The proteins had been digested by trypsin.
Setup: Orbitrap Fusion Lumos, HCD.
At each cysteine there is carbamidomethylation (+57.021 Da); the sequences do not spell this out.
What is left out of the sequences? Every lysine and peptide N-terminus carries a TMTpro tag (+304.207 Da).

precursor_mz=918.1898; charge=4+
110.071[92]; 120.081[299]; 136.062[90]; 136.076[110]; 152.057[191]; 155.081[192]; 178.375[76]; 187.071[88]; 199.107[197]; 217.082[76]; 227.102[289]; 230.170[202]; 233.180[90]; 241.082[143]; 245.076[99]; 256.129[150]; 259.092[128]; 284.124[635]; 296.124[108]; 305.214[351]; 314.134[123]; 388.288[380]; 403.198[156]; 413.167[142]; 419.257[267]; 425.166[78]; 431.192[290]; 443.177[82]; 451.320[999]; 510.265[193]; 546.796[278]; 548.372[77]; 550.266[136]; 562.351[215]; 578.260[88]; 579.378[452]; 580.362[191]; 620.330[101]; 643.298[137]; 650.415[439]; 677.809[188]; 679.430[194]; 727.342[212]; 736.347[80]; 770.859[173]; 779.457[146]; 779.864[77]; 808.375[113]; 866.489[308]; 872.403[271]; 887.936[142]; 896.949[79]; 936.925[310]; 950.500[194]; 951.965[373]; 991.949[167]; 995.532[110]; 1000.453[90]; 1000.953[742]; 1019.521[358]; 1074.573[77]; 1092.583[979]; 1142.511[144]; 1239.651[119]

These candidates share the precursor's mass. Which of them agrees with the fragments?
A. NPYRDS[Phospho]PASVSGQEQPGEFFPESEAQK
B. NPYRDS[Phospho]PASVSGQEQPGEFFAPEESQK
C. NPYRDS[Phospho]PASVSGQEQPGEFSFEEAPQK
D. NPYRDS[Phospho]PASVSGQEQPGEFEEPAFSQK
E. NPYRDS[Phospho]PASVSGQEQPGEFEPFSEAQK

The answer is A.

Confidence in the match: secure, 99%
Peak assignments:
- 120.081: imm(F)
- 136.076: imm(Y)
- 155.081: int PG
- 187.071: int GE
- 199.107: int PE-CO
- 217.082: int ES
- 227.102: int PE
- 256.129: int PAS
- 284.124: int PGE
- 296.124: int PES-H2O
- 305.214: cleaved tag
- 314.134: int PES
- 419.257: b1
- 431.192: int PGEF
- 443.177: int PESE
- 451.320: y1
- 510.265: b6-H3PO4^2
- 546.796: y7^2
- 562.351: y2-NH3
- 578.260: int PGEFF
- 579.378: y2
- 620.330: y8^2
- 643.298: b8^2
- 650.415: y3
- 677.809: b9-H2O^2
- 727.342: b10-H2O^2
- 736.347: b10^2
- 770.859: b11-H2O^2
- 779.457: y4
- 779.864: b11^2
- 808.375: b12^2
- 866.489: y5
- 872.403: b13^2
- 887.936: b14-H3PO4^2
- 936.925: b14^2
- 950.500: b5
- 951.965: b15-H3PO4^2
- 991.949: b15-H2O^2
- 995.532: y6
- 1000.953: b15^2
- 1019.521: b6-H3PO4
- 1074.573: y7-H2O
- 1092.583: y7
- 1142.511: b18^2
- 1239.651: y8